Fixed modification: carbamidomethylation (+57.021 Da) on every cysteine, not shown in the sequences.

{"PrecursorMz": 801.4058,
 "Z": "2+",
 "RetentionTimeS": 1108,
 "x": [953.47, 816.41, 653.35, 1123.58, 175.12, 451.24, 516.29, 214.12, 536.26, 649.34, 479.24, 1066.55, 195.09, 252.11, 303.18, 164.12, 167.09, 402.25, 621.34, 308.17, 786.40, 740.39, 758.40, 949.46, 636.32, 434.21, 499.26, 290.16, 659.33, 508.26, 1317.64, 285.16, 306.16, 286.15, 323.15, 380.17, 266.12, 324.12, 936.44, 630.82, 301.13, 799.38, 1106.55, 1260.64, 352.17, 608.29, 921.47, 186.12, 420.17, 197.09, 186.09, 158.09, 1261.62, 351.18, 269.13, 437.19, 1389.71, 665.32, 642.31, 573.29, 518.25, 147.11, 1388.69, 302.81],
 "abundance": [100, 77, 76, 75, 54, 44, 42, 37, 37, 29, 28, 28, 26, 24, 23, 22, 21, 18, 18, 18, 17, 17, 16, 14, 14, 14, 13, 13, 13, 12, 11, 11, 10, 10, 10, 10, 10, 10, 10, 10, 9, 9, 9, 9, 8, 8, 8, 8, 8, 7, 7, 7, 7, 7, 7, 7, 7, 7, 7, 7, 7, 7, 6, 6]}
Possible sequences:
1. VNAGHGLHYHNVQR, probability 0.99
PTMs: none | Formula: C69H104N26O19 | Theoretical neutral mass: 1600.7971 Da | Mass error: -0.0 ppm | Matched intensity: 85% | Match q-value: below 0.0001 | Source protein: Pyridoxine 5'-phosphate synthase (pdxJ, B4F044) | Taxon: Proteus mirabilis | Precursor neutral mass: 1600.797 Da
Explained peaks: y1-17 = 158.09, internal GH-28 = 167.09, y1 = 175.12, internal NA = 186.09, a2 = 186.12, internal GH = 195.09, b2-17 = 197.09, b2 = 214.12, internal HN = 252.11, internal AGH = 266.12, b3 = 285.16, y2-17 = 286.15, internal HY = 301.13, y2 = 303.18, internal HGL = 308.17, internal AGHG = 323.15, internal HNV = 351.18, internal NAGH = 380.17, y3 = 402.25, a5 = 451.24, b5 = 479.24, y4-17 = 499.26, a6 = 508.26, y4 = 516.29, b6-18 = 518.25, b6 = 536.26, a7 = 621.34, y10^2+ = 630.82, y5-17 = 636.32, b7 = 649.34, y5 = 653.35, y11^2+ = 659.33, a8 = 758.40, b8 = 786.40, y6-17 = 799.38, y6 = 816.41, a9 = 921.47, y7-17 = 936.44, b9 = 949.46, y7 = 953.47, y8 = 1066.55, y9-17 = 1106.55, y9 = 1123.58, y10 = 1260.64, y12 = 1388.69

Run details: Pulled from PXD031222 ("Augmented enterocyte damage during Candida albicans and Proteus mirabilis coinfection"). The study covers Candida albicans and Proteus mirabilis HI4320. The sample: strain: HI4320; medium: KBM cell culture medium; treatment: none (unconditioned medium); time: 5 h. Digestion of the proteins employed trypsin. Spectra were acquired on Q Exactive HF.